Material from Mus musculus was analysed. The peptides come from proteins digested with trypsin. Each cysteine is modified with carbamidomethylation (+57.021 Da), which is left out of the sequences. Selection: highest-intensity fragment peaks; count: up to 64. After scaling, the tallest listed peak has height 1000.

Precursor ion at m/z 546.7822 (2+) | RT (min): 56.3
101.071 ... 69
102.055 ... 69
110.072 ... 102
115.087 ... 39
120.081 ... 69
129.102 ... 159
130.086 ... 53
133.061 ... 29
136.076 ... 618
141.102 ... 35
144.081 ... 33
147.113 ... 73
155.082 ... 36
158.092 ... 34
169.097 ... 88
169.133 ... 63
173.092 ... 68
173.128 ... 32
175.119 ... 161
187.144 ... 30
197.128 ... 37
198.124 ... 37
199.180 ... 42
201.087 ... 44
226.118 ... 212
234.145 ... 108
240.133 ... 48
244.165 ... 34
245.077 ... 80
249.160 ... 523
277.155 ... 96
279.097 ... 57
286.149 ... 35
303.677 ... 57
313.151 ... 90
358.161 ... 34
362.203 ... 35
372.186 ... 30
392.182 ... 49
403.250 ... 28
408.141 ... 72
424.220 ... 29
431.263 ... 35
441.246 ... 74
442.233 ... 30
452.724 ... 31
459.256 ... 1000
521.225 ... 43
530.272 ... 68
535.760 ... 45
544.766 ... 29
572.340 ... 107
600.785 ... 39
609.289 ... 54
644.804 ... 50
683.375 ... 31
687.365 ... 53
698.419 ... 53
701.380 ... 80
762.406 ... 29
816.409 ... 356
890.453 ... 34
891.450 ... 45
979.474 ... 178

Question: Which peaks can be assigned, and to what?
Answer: y1 +K 147.113, y2 +S 234.145, y3 +Q 362.203, y4 +P 459.256, y5 +I 572.340, y6 +E 701.380, y7 +D 816.409, y8 +Y 979.474, b2 +IY 277.155, b3 +D 392.182, b4 +E 521.225, y1-H2O 129.102, y1-NH3 130.086, y4-H2O 441.246, y4-NH3 442.233, y6-H2O 683.375, a2 249.160, int. PQ-CO 198.124, int. PQ 226.118, int. DE 245.077, int. YD 279.097, int. PQS 313.151, int. DEI 358.161, int. YDE 408.141, Imm-Q 101.071, Imm-E 102.055, Imm-Y 136.076

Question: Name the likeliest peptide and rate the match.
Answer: IYDEIPQSK (0.99)